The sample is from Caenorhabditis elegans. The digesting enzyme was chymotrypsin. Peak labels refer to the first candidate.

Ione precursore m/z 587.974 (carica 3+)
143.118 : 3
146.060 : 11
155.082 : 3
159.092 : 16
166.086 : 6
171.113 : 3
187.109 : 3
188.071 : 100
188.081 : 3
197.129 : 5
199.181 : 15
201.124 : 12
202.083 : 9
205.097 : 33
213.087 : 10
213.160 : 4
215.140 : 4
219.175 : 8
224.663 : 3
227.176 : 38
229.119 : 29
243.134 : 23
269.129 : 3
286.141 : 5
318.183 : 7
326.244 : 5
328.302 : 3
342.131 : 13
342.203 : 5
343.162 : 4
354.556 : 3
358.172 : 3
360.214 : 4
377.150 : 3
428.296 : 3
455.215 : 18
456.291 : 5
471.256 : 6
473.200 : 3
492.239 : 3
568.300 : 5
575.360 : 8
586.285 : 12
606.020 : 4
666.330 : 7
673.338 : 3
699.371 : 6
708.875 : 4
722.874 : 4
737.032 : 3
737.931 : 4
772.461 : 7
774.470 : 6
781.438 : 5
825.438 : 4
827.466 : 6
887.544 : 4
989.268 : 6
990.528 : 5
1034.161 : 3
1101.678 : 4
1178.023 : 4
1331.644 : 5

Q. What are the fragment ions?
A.
205.097	y1 +W
318.183	y2 +L
229.119	b2 +ID
471.256	b4 +KN
586.285	b5 +D
699.371	b6 +I
827.466	b7 +K
990.528	b8 +Y
1331.644	b11 +PDE
666.330	b11^2
722.874	b12^2 +L
201.124	a2
342.131	int(PDE)
343.162	int(NDI)
358.172	int(DKN)
455.215	int(PDEL)
473.200	int(DKND)
568.300	int(PDELL)
159.092	W immonium

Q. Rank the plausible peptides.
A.
#1 IDKNDIKYPDELLW	99%

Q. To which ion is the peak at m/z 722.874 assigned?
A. m/z 722.874: b12^2, the first 12 residues (IDKNDIKYPDEL), charge 2+.

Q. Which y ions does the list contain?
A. y1 and y2.

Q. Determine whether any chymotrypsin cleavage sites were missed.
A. The peptide has 2, after L12 and L13.

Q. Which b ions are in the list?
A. b2, b4, b5, b6, b7, b8, b11 and b12.